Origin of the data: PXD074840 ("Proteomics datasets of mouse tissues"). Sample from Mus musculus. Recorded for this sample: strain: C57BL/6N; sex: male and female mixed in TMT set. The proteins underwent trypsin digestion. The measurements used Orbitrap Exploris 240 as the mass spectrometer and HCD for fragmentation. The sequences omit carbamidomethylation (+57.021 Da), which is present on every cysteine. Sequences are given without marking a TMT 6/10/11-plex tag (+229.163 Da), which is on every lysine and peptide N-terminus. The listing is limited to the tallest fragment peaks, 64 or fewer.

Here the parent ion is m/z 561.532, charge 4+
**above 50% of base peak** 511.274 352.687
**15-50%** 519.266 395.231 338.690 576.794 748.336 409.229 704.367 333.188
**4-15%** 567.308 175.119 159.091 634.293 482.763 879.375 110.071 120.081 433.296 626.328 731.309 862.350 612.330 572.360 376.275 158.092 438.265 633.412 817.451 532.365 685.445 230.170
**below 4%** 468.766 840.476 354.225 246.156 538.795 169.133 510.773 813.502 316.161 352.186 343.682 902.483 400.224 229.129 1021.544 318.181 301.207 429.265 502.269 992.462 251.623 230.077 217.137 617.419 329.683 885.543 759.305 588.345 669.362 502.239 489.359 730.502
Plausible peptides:
* AHEHIFGMVLMNDWSAR (prob. 0.99)
Modifications: only the fixed ones
Elemental formula: C97[13C]4H152N27[15N]O26S2
Share of listed intensity explained: 77%
Stretches of unproven order: none
Ions assigned: 175.119 y1 | 246.156 y2 | 333.188 y3 | 519.266 y4 | 634.293 y5 | 748.336 y6 | 879.375 y7 | 992.462 y8 | 301.207 b1 | 438.265 b2 | 567.308 b3 | 704.367 b4 | 352.687 b4^2 | 817.451 b5 | 409.229 b5^2 | 482.763 b6^2 | 1021.544 b7 | 511.274 b7^2 | 576.794 b8^2 | 626.328 b9^2 | 158.092 y1-NH3 | 229.129 y2-NH3 | 316.161 y3-NH3 | 502.239 y4-NH3 | 251.623 y4-NH3^2 | 731.309 y6-NH3 | 862.350 y7-NH3 | 343.682 b4-H2O^2 | 400.224 b5-H2O^2 | 502.269 b7-H2O^2 | 230.077 int ND | 318.181 int IFG | 110.071 immonium H | 120.081 immonium F | 159.091 immonium W | 230.170 whole tag